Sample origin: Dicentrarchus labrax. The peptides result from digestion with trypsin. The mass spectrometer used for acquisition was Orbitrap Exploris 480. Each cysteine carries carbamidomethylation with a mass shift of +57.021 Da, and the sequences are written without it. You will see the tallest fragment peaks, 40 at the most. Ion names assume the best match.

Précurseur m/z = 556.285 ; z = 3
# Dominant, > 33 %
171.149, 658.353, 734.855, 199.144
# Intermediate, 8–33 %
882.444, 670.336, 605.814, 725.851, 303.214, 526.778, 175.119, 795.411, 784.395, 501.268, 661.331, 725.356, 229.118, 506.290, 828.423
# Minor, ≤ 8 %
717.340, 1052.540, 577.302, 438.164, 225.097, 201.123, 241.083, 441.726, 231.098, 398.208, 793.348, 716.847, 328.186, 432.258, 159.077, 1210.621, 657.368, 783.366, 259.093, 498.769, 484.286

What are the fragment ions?
y1 +R (175.119) | y2 +K (303.214) | y3 +E (432.258) | y5 +PQ[+0.9840] (658.353) | y6 +H (795.411) | y6^2 (398.208) | y7 +S (882.444) | y7^2 (441.726) | y9 +GI (1052.540) | y9^2 (526.778) | y10^2 +T (577.302) | y11 +G (1210.621) | y11^2 (605.814) | y12^2 +E (670.336) | y13^2 +E (734.855) | y14^2 +V (784.395) | b2 +VV (199.144) | b3 +E (328.186) | y12-H2O^2 (661.331) | y13-H2O^2 (725.851) | a2 (171.149) | GT internal (159.077) | IS internal (201.123) | SH internal (225.097) | VE internal (229.118) | EE-CO internal (231.098) | EE-H2O internal (241.083) | EE internal (259.093)

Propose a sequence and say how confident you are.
{"VVEEGTGISHPQ[+0.9840]EKR": "confident, 98%"}

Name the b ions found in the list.
b2 and b3.

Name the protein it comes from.
Alpha-2-macroglobulin (LOC127362165, A0A8P4G730), residues 334 to 348 (other genes whose proteins hold it: 1).

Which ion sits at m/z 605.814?
Identity of m/z 605.814: y11^2 - the last 11 residues (GTGISHPQEKR), charge 2+.